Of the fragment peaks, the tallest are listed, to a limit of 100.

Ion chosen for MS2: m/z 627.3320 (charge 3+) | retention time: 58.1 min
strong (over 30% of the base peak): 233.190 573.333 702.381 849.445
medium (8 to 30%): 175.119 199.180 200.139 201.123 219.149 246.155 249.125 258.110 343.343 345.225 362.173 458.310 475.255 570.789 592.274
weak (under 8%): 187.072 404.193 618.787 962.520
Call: VFDLVTGGELFEDIVAR
Estimated probability: 0.99
Modified residues: none
Cleavages seen: 10 of 16
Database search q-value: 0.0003
Termini: one end was not made by the enzyme
Order not fixed by the main ion series: V1-D3, V5-E9
Explained peaks:
- y1, 175.119
- y2, 246.155
- y3, 345.225
- y4, 458.310
- y5, 573.333
- y6, 702.381
- y7, 849.445
- y8, 962.520
- b3, 362.173
- b4, 475.255
- a2, 219.149
- internal-GE, 187.072
- internal-VT, 201.123

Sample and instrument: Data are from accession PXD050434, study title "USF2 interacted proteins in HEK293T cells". Organism: Homo sapiens. Experimental condition: strain: HEK293T; material: cells; genotype: overexpression of GFP-USF2; treatment: GFP-Trap pull-down (bait GFP-USF2); extract: GFP-Trap eluate. The protease here was trypsin. Which instrument and fragmentation? Orbitrap Exploris 240 and HCD.